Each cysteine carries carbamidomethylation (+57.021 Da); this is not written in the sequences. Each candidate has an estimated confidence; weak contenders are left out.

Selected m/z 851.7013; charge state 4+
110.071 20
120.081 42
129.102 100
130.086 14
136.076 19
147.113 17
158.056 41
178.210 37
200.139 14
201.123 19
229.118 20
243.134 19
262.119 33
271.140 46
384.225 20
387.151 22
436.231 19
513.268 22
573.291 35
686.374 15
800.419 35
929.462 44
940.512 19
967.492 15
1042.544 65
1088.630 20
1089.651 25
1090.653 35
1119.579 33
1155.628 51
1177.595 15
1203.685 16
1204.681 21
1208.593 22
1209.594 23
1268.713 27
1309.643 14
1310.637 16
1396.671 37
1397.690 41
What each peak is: none made
Top candidate: no peptide assigned
Neutral mass: 3402.776 Da

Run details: organism=Borreliella burgdorferi. Conditions of this sample: run type: fraction series; strain: B31-5A4; extract: total proteome, high pH reversed-phase fractionation; fraction: fraction 6.